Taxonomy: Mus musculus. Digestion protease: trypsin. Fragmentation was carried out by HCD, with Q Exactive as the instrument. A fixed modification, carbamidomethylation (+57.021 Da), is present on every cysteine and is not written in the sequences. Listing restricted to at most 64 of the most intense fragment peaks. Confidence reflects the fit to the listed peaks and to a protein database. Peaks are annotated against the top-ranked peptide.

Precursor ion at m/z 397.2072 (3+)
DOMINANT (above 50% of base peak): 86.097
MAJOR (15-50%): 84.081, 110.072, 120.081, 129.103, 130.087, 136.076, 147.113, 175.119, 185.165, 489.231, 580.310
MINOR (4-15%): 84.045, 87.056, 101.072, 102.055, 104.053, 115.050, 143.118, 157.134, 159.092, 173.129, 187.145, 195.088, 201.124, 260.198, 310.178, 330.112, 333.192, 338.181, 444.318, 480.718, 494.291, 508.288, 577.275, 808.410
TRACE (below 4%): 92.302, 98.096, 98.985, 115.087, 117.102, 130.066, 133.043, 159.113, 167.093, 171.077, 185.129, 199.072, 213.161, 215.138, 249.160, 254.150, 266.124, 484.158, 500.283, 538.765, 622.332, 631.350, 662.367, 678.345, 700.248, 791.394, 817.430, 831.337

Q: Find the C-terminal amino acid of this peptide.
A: K, lysine.

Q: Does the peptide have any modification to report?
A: Nope.

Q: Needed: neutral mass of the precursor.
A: 1188.600 Da. Working: subtract the proton mass 1.00728 from the m/z, then multiply by 3.

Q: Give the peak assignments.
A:
mz,ion
147.113,y_1 +K
260.198,y_2 +I
631.350,y_5 +HSF
817.430,y_7 +GE
489.231,y_8²⁺ +C
538.765,y_9²⁺ +V
213.161,b_2 +LV
129.103,y_1-H2O
130.087,y_1-NH3
480.718,y_8-NH3²⁺
185.165,a_2
84.045,immonium E-H2O
84.081,immonium K-NH3
86.097,immonium L/I
102.055,immonium E
110.072,immonium H
120.081,immonium F
133.043,immonium C(cam)

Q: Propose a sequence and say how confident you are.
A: LVCGEHSFIK
Match probability: 0.99
Runners-up: none

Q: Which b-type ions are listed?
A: b2.

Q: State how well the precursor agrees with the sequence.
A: The mass error is +3.1 ppm, as the calculated m/z is 397.2060.

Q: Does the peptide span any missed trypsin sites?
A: No, none.

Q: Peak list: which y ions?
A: y1, y2, y5, y7, y8 and y9.